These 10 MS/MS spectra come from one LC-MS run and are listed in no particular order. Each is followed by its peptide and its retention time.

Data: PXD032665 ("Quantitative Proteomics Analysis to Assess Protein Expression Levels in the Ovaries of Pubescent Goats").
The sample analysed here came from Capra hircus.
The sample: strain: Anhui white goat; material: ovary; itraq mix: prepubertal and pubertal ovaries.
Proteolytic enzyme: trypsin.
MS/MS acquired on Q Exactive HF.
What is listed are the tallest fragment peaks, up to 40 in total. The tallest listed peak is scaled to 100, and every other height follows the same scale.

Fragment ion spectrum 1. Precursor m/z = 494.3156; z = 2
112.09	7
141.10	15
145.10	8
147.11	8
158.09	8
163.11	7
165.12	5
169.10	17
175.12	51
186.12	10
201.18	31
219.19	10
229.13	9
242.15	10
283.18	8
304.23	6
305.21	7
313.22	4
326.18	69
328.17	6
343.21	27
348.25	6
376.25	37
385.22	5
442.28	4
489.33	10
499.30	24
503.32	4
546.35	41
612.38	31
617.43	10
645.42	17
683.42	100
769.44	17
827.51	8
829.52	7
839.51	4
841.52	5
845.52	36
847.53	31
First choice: (itraq8)-ALGPGLR (0.90)
Peak labels: {"imm R-NH3": 112.09, "y_1-NH3": 158.09, "y_1": 175.12, "whole tag": 305.21, "a_1": 348.25, "b_1": 376.25, "y_4": 442.28, "b_2": 489.33, "y_5": 499.30, "b_3": 546.35, "y_6": 612.38}
RT (min): 28.7

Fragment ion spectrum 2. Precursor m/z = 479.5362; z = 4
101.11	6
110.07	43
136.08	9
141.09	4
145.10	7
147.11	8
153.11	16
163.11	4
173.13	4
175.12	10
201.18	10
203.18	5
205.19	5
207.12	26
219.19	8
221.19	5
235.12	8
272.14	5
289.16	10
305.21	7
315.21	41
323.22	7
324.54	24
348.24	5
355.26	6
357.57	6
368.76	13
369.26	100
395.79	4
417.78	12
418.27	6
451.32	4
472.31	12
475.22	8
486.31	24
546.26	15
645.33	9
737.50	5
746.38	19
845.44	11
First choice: (itraq8)-K(itraq8)PHVVTVAGENR (0.99)
Peak labels: {"imm H": 110.07, "y_1": 175.12, "int. PH-CO": 207.12, "int. PH": 235.12, "y_2-NH3": 272.14, "y_2": 289.16, "b_3^3+": 324.54, "b_4^3+": 357.57, "b_1^2+": 369.26, "b_2^2+": 417.78, "y_4": 475.22, "b_3^2+": 486.31, "y_5": 546.26, "y_6": 645.33, "b_1": 737.50, "y_7": 746.38, "y_8": 845.44}
RT (min): 25.8

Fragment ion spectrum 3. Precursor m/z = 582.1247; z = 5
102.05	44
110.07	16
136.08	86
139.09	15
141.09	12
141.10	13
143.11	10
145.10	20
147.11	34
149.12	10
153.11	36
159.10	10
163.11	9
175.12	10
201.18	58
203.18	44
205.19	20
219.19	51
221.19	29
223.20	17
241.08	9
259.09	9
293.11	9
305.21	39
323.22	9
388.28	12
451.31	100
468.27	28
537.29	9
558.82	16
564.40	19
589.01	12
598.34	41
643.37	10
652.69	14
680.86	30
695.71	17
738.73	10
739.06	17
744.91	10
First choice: (itraq8)-YSEK(itraq8)EDK(itraq8)YEEEIK(itraq8) (0.99)
Peak labels: {"imm E": 102.05, "imm Y": 136.08, "whole tag": 305.21, "y_1": 451.31, "b_1": 468.27, "b_2-H2O": 537.29, "b_4^2+": 558.82, "y_2": 564.40, "b_7^3+": 598.34, "b_8^3+": 652.69, "b_6^2+": 680.86, "b_9^3+": 695.71, "b_10^3+": 738.73, "b_10^3+ iso1": 739.06}
RT (min): 32.4

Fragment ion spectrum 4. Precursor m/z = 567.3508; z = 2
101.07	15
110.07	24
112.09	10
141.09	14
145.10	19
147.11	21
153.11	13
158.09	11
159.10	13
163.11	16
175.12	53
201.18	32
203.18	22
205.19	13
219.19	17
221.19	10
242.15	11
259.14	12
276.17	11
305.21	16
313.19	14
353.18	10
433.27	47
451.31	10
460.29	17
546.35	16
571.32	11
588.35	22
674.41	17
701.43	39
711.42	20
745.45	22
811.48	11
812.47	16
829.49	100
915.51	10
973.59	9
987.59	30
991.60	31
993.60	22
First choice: (itraq8)-QLQALTR (0.99)
Peak labels: {"imm Q": 101.07, "imm R-NH3": 112.09, "y_1-NH3": 158.09, "y_1": 175.12, "y_2-NH3": 259.14, "y_2": 276.17, "int. LQA": 313.19, "b_1": 433.27, "y_4": 460.29, "b_2": 546.35, "y_5-NH3": 571.32, "y_5": 588.35, "b_3": 674.41, "y_6": 701.43, "b_4": 745.45}
RT (min): 32.9

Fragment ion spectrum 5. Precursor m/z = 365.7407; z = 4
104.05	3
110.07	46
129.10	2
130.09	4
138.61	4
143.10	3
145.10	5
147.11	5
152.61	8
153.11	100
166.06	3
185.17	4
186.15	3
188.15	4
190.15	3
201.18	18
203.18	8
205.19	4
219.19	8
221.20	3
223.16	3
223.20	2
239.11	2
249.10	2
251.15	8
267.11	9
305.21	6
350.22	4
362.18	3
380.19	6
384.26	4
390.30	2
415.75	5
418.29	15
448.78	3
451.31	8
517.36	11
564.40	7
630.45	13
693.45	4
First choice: (itraq8)-LVLHELK(itraq8) (0.99)
Peak labels: {"imm H": 110.07, "int. VLH": 350.22, "int. LHE-H2O": 362.18, "int. LHE": 380.19, "b_4^2+": 384.26, "a_1": 390.30, "y_4^2+": 415.75, "b_1": 418.29, "b_5^2+": 448.78, "y_1": 451.31, "b_2": 517.36, "y_2": 564.40, "b_3": 630.45, "y_3": 693.45}
RT (min): 38.0

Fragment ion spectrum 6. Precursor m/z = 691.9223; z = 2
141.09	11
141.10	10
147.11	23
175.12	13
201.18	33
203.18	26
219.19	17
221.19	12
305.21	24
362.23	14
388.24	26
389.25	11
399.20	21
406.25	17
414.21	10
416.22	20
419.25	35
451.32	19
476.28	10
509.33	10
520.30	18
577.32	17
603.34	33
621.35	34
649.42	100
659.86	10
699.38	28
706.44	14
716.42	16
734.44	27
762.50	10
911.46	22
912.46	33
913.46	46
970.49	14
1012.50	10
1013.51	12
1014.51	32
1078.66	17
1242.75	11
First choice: (itraq8)-NTTIPTK(itraq8) (0.98)
Peak labels: {"whole tag": 305.21, "b_1": 419.25, "y_1": 451.32, "b_2": 520.30, "b_3-H2O": 603.34, "b_3": 621.35, "y_3": 649.42, "a_4": 706.44, "b_4-H2O": 716.42, "b_4": 734.44, "y_4": 762.50}
RT (min): 26.4

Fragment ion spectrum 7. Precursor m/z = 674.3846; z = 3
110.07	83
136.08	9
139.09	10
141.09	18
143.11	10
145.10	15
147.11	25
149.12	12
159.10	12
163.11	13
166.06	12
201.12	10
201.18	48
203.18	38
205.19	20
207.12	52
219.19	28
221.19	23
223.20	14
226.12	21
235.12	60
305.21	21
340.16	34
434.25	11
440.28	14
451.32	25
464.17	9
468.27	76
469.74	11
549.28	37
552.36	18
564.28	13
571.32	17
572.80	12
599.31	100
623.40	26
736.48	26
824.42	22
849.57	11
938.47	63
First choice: (itraq8)-YMPQNPHIIATK(itraq8) (0.99)
Peak labels: {"imm H": 110.07, "imm Y": 136.08, "int. PH-CO": 207.12, "int. PQ": 226.12, "int. PH": 235.12, "whole tag": 305.21, "int. PQN": 340.16, "a_1": 440.28, "y_1": 451.32, "b_1": 468.27, "y_2": 552.36, "a_2": 571.32, "b_2": 599.31, "y_3": 623.40, "y_4": 736.48, "b_4": 824.42, "y_5": 849.57, "b_5": 938.47}
RT (min): 35.5

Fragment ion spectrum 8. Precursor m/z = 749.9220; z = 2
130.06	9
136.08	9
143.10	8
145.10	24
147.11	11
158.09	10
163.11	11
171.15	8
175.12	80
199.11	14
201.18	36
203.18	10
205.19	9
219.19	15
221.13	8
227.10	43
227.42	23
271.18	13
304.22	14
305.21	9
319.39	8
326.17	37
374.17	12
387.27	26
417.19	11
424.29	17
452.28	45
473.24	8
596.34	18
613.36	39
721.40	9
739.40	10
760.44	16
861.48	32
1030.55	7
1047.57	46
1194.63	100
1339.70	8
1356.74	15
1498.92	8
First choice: (itraq8)-FWTFPEVLR (0.99)
Peak labels: {"y_1-NH3": 158.09, "y_1": 175.12, "int. PE-CO": 199.11, "int. PE": 227.10, "y_2-NH3": 271.18, "int. PEV": 326.17, "y_3": 387.27, "a_1": 424.29, "b_1": 452.28, "int. FPEV": 473.24, "y_5-NH3": 596.34, "y_5": 613.36, "b_3-H2O": 721.40, "b_3": 739.40, "y_6": 760.44, "y_7": 861.48, "y_8-NH3": 1030.55, "y_8": 1047.57}
RT (min): 58.0

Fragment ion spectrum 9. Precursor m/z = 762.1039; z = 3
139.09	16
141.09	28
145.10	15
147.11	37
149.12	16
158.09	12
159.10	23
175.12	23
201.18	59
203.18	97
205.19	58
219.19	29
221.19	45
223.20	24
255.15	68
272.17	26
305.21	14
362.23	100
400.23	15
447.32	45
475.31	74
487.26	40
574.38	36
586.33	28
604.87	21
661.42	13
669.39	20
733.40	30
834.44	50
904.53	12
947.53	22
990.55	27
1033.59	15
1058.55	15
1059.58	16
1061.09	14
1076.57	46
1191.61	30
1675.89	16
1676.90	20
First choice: (itraq8)-GIVSK(itraq8)DEITFVSGAPR (0.99)
Peak labels: {"y_1-NH3": 158.09, "y_1": 175.12, "y_2-NH3": 255.15, "y_2": 272.17, "b_1": 362.23, "y_4": 400.23, "a_2": 447.32, "b_2": 475.31, "y_5": 487.26, "b_3": 574.38, "y_6": 586.33, "b_6^2+": 604.87, "b_4": 661.42, "b_7^2+": 669.39, "y_7": 733.40, "y_8": 834.44, "y_9": 947.53, "y_10-H2O": 1058.55, "y_10": 1076.57, "y_11": 1191.61}
RT (min): 41.9

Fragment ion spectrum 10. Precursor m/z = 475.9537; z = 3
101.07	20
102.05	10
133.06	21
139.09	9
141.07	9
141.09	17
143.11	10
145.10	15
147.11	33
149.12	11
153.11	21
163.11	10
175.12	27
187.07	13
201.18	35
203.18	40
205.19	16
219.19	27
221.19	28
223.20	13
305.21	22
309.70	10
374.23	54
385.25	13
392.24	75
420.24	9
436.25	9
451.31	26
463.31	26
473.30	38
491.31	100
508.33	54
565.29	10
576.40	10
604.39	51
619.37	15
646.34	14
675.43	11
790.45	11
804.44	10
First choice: (itraq8)-SVLADQGK(itraq8) (0.99)
Peak labels: {"imm Q": 101.07, "int. AD": 187.07, "whole tag": 305.21, "b_1": 392.24, "y_1": 451.31, "a_2": 463.31, "b_2-H2O": 473.30, "b_2": 491.31, "y_2": 508.33, "a_3": 576.40, "b_3": 604.39, "y_3-NH3": 619.37, "b_4": 675.43, "b_5": 790.45, "y_5-H2O": 804.44}
RT (min): 28.3